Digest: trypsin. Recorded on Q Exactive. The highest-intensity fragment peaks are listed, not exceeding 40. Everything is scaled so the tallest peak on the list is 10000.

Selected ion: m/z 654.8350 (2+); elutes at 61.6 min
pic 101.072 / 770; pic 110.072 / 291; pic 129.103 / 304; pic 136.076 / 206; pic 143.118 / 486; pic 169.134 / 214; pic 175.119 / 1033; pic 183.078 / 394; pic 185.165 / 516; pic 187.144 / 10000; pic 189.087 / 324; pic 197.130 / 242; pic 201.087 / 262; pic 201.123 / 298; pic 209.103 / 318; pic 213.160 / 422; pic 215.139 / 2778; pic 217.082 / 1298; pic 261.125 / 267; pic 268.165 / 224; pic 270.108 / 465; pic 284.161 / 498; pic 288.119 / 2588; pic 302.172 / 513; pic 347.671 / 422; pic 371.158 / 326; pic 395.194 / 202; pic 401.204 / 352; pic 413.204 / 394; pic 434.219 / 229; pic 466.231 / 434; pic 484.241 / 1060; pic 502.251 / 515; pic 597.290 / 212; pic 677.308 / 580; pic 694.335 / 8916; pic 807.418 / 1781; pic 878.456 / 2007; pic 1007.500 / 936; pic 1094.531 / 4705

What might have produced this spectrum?
TLSEALPYMQR
Posterior probability: 99%

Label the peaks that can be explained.
immonium Q 101.072, immonium Y 136.076, y1 175.119, internal-EA-H2O 183.078, a2 187.144, internal-SE-CO 189.087, b2-H2O 197.130, internal-EA 201.087, internal-LS 201.123, b2 215.139, internal-SE 217.082, internal-PY 261.125, internal-SEA-H2O 270.108, b3-H2O 284.161, internal-SEA 288.119, b3 302.172, y5++ 347.671, internal-LSEA 401.204, b4-H2O 413.204, y3 434.219, b5-H2O 484.241, b5 502.251, y5-NH3 677.308, y5 694.335, y6 807.418, y7 878.456, y8 1007.500, y9 1094.531

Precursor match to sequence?
Taking 654.8345 as the calculated m/z, the error equals +0.8 ppm.

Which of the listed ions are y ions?
y1, y3, y5, y6, y7, y8 and y9.

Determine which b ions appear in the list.
b2, b3 and b5.